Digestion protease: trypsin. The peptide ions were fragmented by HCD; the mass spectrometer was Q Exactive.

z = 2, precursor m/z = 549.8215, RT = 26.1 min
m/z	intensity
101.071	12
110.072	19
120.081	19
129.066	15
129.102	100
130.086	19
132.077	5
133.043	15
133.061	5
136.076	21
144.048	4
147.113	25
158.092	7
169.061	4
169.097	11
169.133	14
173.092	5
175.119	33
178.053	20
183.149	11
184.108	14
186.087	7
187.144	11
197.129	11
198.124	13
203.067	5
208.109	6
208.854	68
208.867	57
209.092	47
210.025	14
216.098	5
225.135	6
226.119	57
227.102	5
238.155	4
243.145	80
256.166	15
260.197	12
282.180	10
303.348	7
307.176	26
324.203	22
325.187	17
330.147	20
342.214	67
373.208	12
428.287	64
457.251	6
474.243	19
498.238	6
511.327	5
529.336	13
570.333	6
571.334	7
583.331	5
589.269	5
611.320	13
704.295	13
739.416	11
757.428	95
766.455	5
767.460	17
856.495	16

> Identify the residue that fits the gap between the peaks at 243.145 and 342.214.
The gap comes to 99.069. The residue that fits is valine (V), residue mass 99.068.

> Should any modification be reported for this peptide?
Modifications to report: none.

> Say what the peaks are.
| m/z | ion |
|---|---|
| 129.102 | y1-H2O |
| 757.428 | y7 |
| 243.145 | b2 |
| 342.214 | b3 |
| 428.287 | y4 |
| 226.119 | b2-NH3 |
| 147.113 | y1 |
| 324.203 | b3-H2O |
| 330.147 | internal PMT |
| 130.086 | y1-NH3 |
| 325.187 | b3-NH3 |
| 856.495 | y8 |
| 256.166 | y5-H2O^2 |
| 169.133 | internal VP-CO |
| 529.336 | y5 |
| 611.320 | internal PMTPAL |
| 260.197 | y2 |
| 739.416 | y7-H2O |
| 169.097 | internal PA |
| 197.129 | internal VP |
| 282.180 | internal PAL |
| 225.135 | b2-H2O |
| 498.238 | internal PMTPA |
| 511.327 | y5-H2O |

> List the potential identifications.
NKVPMTPALK
Chance of being right: 99%
Other contenders: -

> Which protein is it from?
Calcium-transporting ATPase (A0A1I8HT55), residues 560 to 569 (shared; other genes: 12).

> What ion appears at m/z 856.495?
At m/z 856.495 the ion is y8, which denotes the last 8 residues (VPMTPALK), charge 1+.

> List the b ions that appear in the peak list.
b2 and b3.